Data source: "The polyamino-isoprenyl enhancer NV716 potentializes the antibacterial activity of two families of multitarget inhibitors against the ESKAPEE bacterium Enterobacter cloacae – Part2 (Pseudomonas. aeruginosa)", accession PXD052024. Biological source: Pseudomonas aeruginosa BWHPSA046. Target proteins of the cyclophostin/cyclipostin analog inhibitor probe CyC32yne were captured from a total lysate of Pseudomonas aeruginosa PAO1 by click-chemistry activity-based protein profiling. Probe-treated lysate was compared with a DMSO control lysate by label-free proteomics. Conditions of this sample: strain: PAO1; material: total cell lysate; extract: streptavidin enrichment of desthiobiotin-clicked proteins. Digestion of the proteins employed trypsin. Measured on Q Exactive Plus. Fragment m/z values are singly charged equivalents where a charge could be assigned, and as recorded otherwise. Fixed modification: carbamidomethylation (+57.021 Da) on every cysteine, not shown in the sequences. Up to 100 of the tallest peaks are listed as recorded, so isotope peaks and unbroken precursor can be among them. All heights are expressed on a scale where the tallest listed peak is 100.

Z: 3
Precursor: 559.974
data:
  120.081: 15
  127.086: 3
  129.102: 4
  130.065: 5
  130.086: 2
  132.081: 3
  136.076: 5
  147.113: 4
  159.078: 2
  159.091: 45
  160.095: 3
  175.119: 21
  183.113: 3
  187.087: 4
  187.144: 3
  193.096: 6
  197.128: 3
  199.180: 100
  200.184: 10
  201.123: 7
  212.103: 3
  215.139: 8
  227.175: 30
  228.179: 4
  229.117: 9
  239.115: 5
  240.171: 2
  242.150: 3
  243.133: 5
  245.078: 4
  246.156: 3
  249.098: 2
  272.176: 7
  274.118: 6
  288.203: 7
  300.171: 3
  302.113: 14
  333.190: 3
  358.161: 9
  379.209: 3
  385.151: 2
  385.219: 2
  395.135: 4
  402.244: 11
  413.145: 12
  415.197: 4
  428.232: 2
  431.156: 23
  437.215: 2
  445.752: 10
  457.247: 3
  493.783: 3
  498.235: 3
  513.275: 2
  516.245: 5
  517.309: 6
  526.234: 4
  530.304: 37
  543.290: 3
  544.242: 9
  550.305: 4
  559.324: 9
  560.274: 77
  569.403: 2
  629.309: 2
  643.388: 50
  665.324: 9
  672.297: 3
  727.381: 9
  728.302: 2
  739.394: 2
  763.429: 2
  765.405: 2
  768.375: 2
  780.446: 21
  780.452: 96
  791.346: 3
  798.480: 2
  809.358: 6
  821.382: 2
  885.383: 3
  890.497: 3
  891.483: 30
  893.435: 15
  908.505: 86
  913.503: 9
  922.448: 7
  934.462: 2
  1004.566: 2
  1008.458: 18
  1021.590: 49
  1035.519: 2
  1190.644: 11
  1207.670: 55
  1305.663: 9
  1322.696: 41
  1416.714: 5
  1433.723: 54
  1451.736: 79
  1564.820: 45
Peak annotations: y1+ = 175.12, y2+ = 288.20, y3+ = 402.24, y4+ = 530.30, y5+ = 643.39, y6+ = 780.45, y7+ = 908.51, y8+ = 1021.59, y9+ = 1207.67, y10+ = 1322.70, y11+ = 1451.74, y12+ = 1564.82, b2+ = 227.18, b8+ = 1035.52, y3-NH3+ = 385.22, y4-NH3+ = 513.28, y7-NH3+ = 891.48, y8-NH3+ = 1004.57, y9-NH3+ = 1190.64, y10-NH3+ = 1305.66, y11-H2O+ = 1433.72, a2+ = 199.18, internal LE-CO = 215.14, internal LQ = 242.15, internal LE = 243.13, internal ED = 245.08, internal WL-CO = 272.18, internal DW-CO = 274.12, internal WL = 300.17, internal DW = 302.11, internal LED = 358.16, internal LQH = 379.21, internal EDW-H2O = 413.15, internal DWL = 415.20, internal EDW = 431.16, internal LEDW = 544.24, imm(W) = 159.09, imm(W) isotope = 160.10, a2+ isotope = 200.18, b2+ isotope = 228.18
ID: LLEDWLQHLQNLR (prob. 99%)
Formula: C76H120N22O21; Theoretical neutral mass: 1676.8998 Da; Share of listed intensity explained: 67%; Bond coverage: 12 of 12; Protein match: CYTH domain-containing protein (PA5209, Q9HTY1); Location: 254-266; Observed mass: 1676.900 Da